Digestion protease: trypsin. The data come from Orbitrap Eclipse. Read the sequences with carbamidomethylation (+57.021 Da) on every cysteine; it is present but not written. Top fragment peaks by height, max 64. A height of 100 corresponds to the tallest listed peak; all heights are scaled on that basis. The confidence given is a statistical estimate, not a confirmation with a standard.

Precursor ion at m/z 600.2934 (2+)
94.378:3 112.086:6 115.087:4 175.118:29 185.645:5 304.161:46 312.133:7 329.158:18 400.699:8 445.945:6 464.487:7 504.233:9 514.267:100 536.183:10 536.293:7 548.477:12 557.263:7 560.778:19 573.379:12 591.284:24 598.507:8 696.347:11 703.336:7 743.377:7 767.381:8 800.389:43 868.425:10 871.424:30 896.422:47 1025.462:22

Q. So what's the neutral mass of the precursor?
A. Subtract 1.00728 from the m/z and multiply the result by 2: 1198.572 Da.

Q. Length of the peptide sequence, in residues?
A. 11 residues in total.

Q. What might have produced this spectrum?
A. GDRAPAQAEER
Match confidence: almost certain, 99%

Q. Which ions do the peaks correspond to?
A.
Imm-R-17	112.09
y1	175.12
y2	304.16
b3-17	312.13
b3	329.16
y7^2	400.70
y4	504.23
y9^2	514.27
parent-18^2	591.28
b7	696.35
y6	703.34
b8	767.38
y7	800.39
a9	868.43
y8	871.42
b9	896.42
b10	1025.46

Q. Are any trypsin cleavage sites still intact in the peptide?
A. Yes, 1; the enzyme did not cut after R3.